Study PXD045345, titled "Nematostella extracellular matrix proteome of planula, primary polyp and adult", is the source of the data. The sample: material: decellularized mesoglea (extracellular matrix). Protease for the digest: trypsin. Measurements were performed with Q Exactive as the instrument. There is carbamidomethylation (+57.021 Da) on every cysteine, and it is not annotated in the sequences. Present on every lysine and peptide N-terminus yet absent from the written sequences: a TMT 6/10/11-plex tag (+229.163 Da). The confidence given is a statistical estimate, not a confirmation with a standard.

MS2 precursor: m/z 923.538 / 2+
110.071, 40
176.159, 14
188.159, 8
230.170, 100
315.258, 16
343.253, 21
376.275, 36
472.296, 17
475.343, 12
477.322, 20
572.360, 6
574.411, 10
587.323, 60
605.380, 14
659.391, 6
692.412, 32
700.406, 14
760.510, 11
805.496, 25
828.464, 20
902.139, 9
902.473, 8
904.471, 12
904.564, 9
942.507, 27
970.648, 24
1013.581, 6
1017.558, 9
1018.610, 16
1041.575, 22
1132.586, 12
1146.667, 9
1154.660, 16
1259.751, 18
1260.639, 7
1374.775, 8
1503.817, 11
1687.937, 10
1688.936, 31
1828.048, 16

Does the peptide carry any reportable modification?
Modifications to report: none.

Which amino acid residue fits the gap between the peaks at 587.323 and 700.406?
The gap is 113.083, which matches leucine or isoleucine (L/I), residue mass 113.084.

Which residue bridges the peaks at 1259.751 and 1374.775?
Here the gap is 115.024, a match for aspartate (D) with its residue mass of 115.027.

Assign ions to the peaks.
y1 = 376.275, y2 = 477.322, y3 = 605.380, y4 = 692.412, y5 = 805.496, y6 = 904.564, y7 = 1018.610, y8 = 1146.667, y9 = 1259.751, y10 = 1374.775, y11 = 1503.817, b1 = 343.253, b2 = 472.296, b3 = 587.323, b4 = 700.406, b5 = 828.464, b6 = 942.507, b7 = 1041.575, b8 = 1154.660, a1 = 315.258, a7 = 1013.581, intact tag = 230.170

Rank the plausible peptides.
IEDLQNVLSQTK, near certain, 99%

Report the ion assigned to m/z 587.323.
m/z 587.323 is identified as b3, representing the first 3 residues (IED), charge 1+.

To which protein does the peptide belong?
V-type proton ATPase subunit a (NEMVEDRAFT_v1g234753, A7S1B9), residues 274 to 285.

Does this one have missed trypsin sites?
Zero missed sites.

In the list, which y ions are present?
y1, y2, y3, y4, y5, y6, y7, y8, y9, y10 and y11.